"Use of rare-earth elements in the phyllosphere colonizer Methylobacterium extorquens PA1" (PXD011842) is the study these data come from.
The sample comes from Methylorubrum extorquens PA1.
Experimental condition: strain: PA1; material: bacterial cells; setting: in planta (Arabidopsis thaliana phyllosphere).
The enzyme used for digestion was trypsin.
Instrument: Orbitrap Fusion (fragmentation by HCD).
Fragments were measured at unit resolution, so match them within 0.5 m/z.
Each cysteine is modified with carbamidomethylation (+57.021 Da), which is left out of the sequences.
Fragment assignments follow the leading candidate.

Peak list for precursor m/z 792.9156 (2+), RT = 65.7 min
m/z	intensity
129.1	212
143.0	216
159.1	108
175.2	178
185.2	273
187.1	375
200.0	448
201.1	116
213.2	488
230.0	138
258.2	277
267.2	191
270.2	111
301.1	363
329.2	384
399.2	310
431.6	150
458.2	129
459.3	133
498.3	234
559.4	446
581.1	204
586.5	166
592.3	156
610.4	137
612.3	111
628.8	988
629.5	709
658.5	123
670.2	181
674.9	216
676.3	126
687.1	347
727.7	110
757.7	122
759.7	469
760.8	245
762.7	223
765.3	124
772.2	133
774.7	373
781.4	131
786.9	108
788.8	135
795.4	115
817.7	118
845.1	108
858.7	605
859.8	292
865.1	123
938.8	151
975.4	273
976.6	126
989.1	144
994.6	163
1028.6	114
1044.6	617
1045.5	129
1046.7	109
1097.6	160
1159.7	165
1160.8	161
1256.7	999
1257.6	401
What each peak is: 175.2 y(1) | 458.2 y(4) | 559.4 y(5) | 658.5 y(6) | 759.7 y(7) | 858.7 y(8) | 1044.6 y(10) | 1159.7 y(11) | 1256.7 y(12) | 628.8 y(12)^2 | 757.7 y(15)^2 | 143.0 b(2) | 200.0 b(3) | 329.2 b(4) | 270.2 y(2)-H2O | 301.1 a(4) | 760.8 y(7) isotope | 859.8 y(8) isotope | 1045.5 y(10) isotope | 1257.6 y(12) isotope
Interpretation: AAGEPDGEVTVTGLLR
Match probability: 99%
Chemical formula: C67H113N19O25 | Monoisotopic mass: 1583.8155 Da | Explained intensity: 46% | Backbone bonds with an ion: 12 of 15 | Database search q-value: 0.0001 | Residues whose order the peaks leave open: G7-E8, G13-L15